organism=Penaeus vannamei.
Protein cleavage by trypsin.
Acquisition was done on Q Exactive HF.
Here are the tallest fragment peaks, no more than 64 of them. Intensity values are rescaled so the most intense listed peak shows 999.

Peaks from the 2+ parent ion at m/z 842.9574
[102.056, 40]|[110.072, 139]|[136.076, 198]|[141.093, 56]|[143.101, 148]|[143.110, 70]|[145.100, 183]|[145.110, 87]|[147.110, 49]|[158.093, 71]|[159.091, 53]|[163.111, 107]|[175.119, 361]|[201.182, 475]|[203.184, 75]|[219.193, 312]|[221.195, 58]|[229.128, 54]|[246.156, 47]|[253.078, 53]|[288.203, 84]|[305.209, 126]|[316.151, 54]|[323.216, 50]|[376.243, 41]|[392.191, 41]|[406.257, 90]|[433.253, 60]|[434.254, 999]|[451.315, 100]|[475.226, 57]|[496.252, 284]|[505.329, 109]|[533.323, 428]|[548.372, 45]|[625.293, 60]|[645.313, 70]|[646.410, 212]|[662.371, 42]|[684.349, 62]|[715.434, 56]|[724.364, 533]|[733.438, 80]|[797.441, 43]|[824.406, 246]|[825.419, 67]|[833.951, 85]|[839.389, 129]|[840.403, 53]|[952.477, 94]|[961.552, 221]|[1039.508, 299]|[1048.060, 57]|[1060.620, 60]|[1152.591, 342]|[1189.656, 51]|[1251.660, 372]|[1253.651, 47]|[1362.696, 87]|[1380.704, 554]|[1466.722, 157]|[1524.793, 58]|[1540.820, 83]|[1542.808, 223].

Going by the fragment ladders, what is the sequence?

Neutral precursor mass: 1683.900 Da, from m/z 842.9574 at charge 2+.

y ions in order from the C-terminus, measured from water plus a proton (19.018):
y1 175.119: +156.101 = R
y2 246.156: +71.037 = A
y4 496.252: +250.096 = a gap (could be S + Y, in either order)
y5 625.293: +129.041 = E
y6 724.364: +99.071 = V
y7 839.389: +115.025 = D
y8 952.477: +113.088 = L/I
y9 1039.508: +87.031 = S
y10 1152.591: +113.083 = L/I
y11 1251.660: +99.069 = V
Delta (MH+ - last y): 433.25 = E with the terminal +304.21

b-ion series, N-terminus onward, starting at 1.007 (a proton):
b1 434.254: +433.247 = E with the terminal +304.21
b2 533.323: +99.069 = V
b3 646.410: +113.087 = L/I
b4 733.438: +87.028 = S
b6 961.552: +228.114 = a gap (could be D + L/I, or E + V, in either order)
b7 1060.620: +99.068 = V
b8 1189.656: +129.036 = E

What the steps support is [iTRAQ8plex]-EVLSLDVE(250.096 Da)AR; they leave the rest open. L is written for L/I.

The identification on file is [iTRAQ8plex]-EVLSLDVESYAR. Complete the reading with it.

SY accounts for the 250.096 gap (calc. 250.095).
Its calculated mass is 1683.899 Da, and the precursor gives 1683.900.

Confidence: 0.99
Labelled peaks: 102.056 -> immonium E; 136.076 -> immonium Y; 158.093 -> y1-NH3; 175.119 -> y1; 229.128 -> y2-NH3; 246.156 -> y2; 316.151 -> internal SLD; 392.191 -> y3-NH3; 406.257 -> a1; 434.254 -> b1; 496.252 -> y4; 505.329 -> a2; 533.323 -> b2; 625.293 -> y5; 646.410 -> b3; 715.434 -> b4-H2O; 724.364 -> y6; 733.438 -> b4; 833.951 -> precursor-H2O++; 839.389 -> y7; 952.477 -> y8; 961.552 -> b6; 1039.508 -> y9; 1060.620 -> b7; 1152.591 -> y10; 1189.656 -> b8; 1251.660 -> y11